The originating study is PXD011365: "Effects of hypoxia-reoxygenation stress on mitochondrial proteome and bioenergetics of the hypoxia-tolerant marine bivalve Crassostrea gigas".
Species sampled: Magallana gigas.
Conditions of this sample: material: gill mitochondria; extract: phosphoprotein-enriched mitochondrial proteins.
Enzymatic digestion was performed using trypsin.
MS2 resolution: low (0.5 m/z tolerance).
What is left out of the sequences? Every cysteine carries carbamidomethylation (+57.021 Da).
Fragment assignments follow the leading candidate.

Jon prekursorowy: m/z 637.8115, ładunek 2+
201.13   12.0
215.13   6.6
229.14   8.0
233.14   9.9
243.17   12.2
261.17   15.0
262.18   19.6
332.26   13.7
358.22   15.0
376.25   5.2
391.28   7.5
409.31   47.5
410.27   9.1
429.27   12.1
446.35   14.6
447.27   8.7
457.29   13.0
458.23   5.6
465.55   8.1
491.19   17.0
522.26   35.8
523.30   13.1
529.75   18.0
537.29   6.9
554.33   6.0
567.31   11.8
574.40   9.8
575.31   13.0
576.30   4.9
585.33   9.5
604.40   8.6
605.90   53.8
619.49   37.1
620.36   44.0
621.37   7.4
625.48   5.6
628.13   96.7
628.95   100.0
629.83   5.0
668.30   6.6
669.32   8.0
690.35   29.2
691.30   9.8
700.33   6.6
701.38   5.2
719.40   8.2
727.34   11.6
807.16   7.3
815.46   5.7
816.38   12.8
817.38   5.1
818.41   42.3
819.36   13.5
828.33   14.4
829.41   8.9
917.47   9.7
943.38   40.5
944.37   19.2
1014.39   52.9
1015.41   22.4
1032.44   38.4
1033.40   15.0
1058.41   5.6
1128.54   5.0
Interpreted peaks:
ion	m/z
y4	446.35
y5 +E	575.31
y6 +D	690.35
y7 +Q	818.41
y8 +V	917.47
y9 +D	1032.44
b2 +LE	243.17
b3 +D	358.22
b4 +V	457.29
b5 +Q	585.33
b6 +D	700.33
b5-H2O	567.31
a2	215.13
a4 or y4-NH3	429.27
precursor-H2O++	628.95
y5 isotope	576.30
y6 isotope	691.30
y7 isotope	819.36
y9 isotope	1033.40
Putative IDs:
1) LEDVQDEGTLR 99%
Chemical formula: C52H87N15O22; Monoisotopic mass: 1273.6150 Da; Mass error: -5.1 ppm; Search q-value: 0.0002; Neutral mass: 1273.608 Da